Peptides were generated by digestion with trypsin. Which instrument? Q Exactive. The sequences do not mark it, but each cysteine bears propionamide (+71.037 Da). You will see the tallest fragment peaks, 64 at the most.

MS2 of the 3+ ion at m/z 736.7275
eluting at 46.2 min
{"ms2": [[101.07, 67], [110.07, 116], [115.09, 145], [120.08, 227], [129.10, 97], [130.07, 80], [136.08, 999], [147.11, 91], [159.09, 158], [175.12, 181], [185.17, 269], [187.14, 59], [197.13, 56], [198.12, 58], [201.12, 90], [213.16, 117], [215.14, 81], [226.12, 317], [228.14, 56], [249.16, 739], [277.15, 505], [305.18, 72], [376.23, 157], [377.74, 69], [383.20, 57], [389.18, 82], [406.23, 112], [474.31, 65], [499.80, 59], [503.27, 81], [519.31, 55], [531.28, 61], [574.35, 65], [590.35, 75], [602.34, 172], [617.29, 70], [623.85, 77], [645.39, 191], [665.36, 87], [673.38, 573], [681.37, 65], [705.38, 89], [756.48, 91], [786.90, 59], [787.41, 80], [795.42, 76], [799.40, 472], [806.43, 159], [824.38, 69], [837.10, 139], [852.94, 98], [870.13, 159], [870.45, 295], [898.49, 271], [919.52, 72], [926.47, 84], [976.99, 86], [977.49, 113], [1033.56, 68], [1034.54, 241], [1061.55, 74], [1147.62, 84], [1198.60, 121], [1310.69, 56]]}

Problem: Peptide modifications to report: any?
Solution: No modifications to list.

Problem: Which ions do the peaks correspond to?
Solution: 147.11: y1 +K, 305.18: y3 +GT, 406.23: y4 +T, 519.31: y5 +L, 590.35: y6 +A, 705.38: y7 +D, 806.43: y8 +T, 919.52: y9 +L, 1034.54: y10 +D, 1147.62: y11 +L, 1310.69: y12 +Y, 503.27: b5, 602.34: b6 +V, 673.38: b7 +A, 898.49: b9 +PQ, 1061.55: b10 +Y, 531.28: b10++, 129.10: y1-H2O, 574.35: a6, 645.39: a7, 1033.56: a10, 228.14: internal GAV, 389.18: internal PQY, 617.29: internal PQYLD, 101.07: immonium Q, 120.08: immonium F, 136.08: immonium Y

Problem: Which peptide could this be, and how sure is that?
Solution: RFAGAVAPQYLDLTDALTGTK
Reliability: 99%
Lower-ranked matches: none

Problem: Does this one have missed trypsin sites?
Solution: Yes: after R1 (1 in all).

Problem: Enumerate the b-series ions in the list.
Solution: b5, b6, b7, b9 and b10.